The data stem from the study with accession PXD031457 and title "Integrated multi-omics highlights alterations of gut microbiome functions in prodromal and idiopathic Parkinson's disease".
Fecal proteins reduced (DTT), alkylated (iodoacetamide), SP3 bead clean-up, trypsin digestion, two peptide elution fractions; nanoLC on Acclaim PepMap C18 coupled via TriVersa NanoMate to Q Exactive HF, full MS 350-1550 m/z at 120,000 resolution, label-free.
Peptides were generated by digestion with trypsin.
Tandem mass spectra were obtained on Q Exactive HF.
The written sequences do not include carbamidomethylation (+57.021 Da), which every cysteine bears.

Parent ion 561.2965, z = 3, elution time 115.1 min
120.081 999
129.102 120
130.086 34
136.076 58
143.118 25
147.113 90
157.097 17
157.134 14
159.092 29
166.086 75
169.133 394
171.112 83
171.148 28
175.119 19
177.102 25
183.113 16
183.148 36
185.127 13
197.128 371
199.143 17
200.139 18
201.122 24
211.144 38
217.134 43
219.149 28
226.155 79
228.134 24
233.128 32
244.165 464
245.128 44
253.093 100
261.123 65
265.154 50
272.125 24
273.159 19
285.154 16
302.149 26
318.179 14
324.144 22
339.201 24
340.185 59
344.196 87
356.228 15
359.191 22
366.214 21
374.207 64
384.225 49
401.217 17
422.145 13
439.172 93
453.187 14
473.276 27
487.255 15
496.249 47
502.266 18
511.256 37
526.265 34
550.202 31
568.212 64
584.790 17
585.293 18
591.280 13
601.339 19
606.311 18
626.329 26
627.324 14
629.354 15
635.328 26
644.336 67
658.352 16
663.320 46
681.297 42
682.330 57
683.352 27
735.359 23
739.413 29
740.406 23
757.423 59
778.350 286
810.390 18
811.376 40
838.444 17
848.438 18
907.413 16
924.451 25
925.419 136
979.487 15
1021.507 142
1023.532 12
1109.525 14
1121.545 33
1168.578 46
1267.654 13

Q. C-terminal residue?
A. K (lysine).

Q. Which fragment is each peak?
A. 120.081 -> immonium F, 129.102 -> y1-H2O, 130.086 -> y1-NH3, 143.118 -> a2, 147.113 -> y1, 159.092 -> immonium W, 171.112 -> b2, 226.155 -> y2-H2O, 244.165 -> y2, 302.149 -> internal GFP, 318.179 -> b3, 340.185 -> internal PLE, 344.196 -> internal FPV, 359.191 -> y3, 401.217 -> internal GFPV, 439.172 -> internal WHD, 453.187 -> internal EWH, 487.255 -> internal FPLE, 496.249 -> y4, 511.256 -> y8++, 526.265 -> internal PLEW, 568.212 -> internal EWHD, 584.790 -> y9++, 585.293 -> y9++ 13C, 663.320 -> internal PLEWH, 682.330 -> y5, 740.406 -> b7-H2O, 778.350 -> internal PLEWHD, 811.376 -> y6, 924.451 -> y7, 1021.507 -> y8, 1168.578 -> y9, 1267.654 -> y10

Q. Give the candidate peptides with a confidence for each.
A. LGFPVFPLEWHDPK
Estimated confidence: near certain

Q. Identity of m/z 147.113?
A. m/z 147.113 is labelled y1, which refers to the last residue (K), charge 1+.

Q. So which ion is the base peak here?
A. You are looking at immonium F at m/z 120.081, which corresponds to the immonium ion of phenylalanine.

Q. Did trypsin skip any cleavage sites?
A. There are none.